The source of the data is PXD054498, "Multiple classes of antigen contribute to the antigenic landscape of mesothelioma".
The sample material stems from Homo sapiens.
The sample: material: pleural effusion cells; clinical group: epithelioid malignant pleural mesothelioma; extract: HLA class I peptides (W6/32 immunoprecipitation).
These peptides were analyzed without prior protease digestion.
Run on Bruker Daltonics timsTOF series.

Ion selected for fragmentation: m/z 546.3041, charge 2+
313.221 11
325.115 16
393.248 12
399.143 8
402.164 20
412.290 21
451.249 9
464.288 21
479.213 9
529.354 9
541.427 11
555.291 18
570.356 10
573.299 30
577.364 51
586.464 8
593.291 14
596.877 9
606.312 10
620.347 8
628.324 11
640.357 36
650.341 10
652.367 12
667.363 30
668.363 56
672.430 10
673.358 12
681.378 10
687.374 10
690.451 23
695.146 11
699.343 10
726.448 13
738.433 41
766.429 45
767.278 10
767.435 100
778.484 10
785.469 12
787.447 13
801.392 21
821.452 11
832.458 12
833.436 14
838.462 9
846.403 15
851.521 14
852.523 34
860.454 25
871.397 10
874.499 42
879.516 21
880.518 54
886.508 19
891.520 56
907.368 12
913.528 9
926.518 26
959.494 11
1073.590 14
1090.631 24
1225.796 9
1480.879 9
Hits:
1. AENSLLAKVF (prob. 99%)
PTMs: none; Error: -7.9 ppm; Cleavages seen: 6 of 9; Protein match: Non-homologous end-joining factor 1 (NHEJ1, Q9H9Q4); Position in protein: 19-28; Residues whose order the peaks leave open: A1-E2, N3-S4, K8-V9
What each peak is: internal LAK (313.221), y_3 (393.248), b_4 (402.164), internal LAKV (412.290), y_4 (464.288), y_5 (577.364), b_6 (628.324), y_6 (690.451), b_7 (699.343), y_8-NH3 (874.499), y_8 (891.520), b_9 (926.518)